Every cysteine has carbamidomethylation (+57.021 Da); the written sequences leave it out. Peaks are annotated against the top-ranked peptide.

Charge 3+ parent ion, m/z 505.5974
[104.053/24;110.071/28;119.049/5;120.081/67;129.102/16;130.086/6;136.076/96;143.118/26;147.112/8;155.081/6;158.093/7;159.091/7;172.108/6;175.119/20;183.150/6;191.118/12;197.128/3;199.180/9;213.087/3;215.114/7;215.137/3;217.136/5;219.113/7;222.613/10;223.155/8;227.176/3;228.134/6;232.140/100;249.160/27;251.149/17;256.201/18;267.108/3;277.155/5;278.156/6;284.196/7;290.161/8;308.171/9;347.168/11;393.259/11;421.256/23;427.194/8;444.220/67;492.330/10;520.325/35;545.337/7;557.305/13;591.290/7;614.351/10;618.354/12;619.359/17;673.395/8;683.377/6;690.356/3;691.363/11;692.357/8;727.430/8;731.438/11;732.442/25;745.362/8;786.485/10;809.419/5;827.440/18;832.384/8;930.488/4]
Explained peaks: 175.119: y1 +R | 232.140: y2 +G | 347.168: y3 +D | 444.220: y4 +P | 222.613: y4²⁺ | 557.305: y5 +I | 745.362: y7 +GM | 832.384: y8 +S | 251.149: b2 +HL | 308.171: b3 +G | 421.256: b4 +I | 520.325: b5 +V | 683.377: b6 +Y | 827.440: b8 +SG | 158.093: y1-NH3 | 215.114: y2-NH3 | 427.194: y4-NH3 | 290.161: b3-H2O | 809.419: b8-H2O | 223.155: a2 | 393.259: a4 | 492.330: a5 | 213.087: internal PD | 284.196: internal LGI | 104.053: imm M | 110.071: imm H | 136.076: imm Y
Match: HLGIVYSGMIPDGR, probability 99%
Modifications: none | Formula: C67H107N19O19S | Precursor mass error: -0.5 ppm | Share of listed intensity explained: 58% | Protein match: Proteasome subunit alpha type (NCU02493, Q7SG71) | Taxon: Neurospora crassa | Observed mass: 1513.770 Da | Stretches of unproven order: H1-L2

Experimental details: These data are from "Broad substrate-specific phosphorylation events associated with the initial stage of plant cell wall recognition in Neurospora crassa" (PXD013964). The sample was obtained from Neurospora crassa. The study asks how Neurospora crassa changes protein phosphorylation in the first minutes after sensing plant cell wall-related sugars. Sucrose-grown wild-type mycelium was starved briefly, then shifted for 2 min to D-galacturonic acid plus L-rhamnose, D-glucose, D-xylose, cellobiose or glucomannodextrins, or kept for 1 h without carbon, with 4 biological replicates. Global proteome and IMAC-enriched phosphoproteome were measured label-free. Conditions of this sample: strain: FGSC 2489; genotype: wild type; medium: Vogel's salts, pre-grown on 2% sucrose; treatment: glucomannodextrins; dose: 2 mM; time: 2 minute. Digestion of the proteins employed trypsin. Run on Q Exactive.